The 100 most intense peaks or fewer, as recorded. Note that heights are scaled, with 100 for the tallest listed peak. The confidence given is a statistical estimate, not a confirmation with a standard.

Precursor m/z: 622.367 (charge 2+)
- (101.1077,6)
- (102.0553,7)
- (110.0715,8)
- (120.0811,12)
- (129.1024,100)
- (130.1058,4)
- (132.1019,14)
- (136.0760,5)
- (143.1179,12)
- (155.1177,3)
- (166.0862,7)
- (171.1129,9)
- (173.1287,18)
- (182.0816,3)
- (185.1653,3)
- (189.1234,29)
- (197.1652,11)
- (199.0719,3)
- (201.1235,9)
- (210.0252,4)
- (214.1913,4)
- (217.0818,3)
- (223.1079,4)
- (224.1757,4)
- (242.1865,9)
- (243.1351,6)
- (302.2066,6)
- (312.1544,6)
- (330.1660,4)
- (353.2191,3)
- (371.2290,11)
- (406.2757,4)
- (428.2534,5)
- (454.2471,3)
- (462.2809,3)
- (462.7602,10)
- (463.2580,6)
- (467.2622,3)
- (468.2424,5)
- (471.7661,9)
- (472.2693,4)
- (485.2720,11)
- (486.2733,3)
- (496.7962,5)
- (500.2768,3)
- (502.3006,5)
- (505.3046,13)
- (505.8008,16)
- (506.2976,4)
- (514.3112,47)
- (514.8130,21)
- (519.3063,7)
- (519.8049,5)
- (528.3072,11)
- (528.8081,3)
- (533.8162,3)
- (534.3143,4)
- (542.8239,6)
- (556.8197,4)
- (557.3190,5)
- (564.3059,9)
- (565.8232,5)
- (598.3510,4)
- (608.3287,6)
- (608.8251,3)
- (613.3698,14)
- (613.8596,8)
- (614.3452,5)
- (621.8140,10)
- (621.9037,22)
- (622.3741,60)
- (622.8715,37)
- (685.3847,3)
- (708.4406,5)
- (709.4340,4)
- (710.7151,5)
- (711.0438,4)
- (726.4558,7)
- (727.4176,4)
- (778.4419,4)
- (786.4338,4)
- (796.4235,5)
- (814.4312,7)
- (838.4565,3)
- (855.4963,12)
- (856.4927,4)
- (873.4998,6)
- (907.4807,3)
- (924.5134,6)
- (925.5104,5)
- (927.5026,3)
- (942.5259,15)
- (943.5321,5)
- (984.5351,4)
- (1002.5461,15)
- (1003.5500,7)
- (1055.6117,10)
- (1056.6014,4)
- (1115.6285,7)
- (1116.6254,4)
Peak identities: y1 (132.1019) | y2 (189.1234) | y3 (302.2066) | y8 (873.4998) | y9 (1002.5461) | y10 (1115.6285) | b2 (242.1865) | b3 (371.2290) | b4 (485.2720) | b5 (613.3698) | b6 (726.4558) | b7 (855.4963) | b7(2+) (428.2534) | b8 (942.5259) | b8(2+) (471.7661) | b9 (1055.6117) | b9(2+) (528.3072) | b10(2+) (556.8197) | y2-18 (171.1129) | y5-18 (500.2768) | y9-18 (984.5351) | b2-18 (224.1757) | b3-18 (353.2191) | b4-18 (467.2622) | b4-17 (468.2424) | b6-18 (708.4406) | b8-18 (924.5134) | b8-18(2+) (462.7602) | b9-18(2+) (519.3063) | a1 (101.1077) | a2 (214.1913) | p-17(2+) (613.8596) | int IES-18 (312.1544) | int IES (330.1660) | E immonium (102.0553) | b8-18(2+) isotope (463.2580) | b8(2+) isotope (472.2693) | b4 isotope (486.2733) | b9-18(2+) isotope (519.8049) | b9(2+) isotope (528.8081) | b10(2+) isotope (557.3190) | b7 isotope (856.4927) | b8-18 isotope (925.5104) | b8 isotope (943.5321) | y9 isotope (1003.5500) | y10 isotope (1116.6254)
Best hit: KIENKIESIGL (fairly high)
Mods: none; Molecular formula: C55H98N14O18; Calculated monoisotopic mass: 1242.7184 Da; Cleavages seen: 10 of 10; Observed mass: 1242.719 Da; Stretches of unproven order: none

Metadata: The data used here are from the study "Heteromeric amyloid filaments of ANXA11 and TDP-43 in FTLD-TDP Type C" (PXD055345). Sampled organism(s): Homo sapiens. Sarkosyl-insoluble filaments were extracted from cortex of individuals with FTLD-TDP Type C and analysed by chymotryptic peptide mass spectrometry. The aim was to identify the proteins that make up the filaments, including ANXA11 together with TDP-43. Runs are STAGE-tip peptide fractions from two individuals. Sample details: material: prefrontal cortex, sarkosyl-insoluble filament extract; clinical group: FTLD-TDP type C; extract: sarkosyl-insoluble, chymotrypsin digest; fraction: 3. Protease: chymotrypsin. The instrument was Q Exactive Plus, and the fragmentation method was HCD.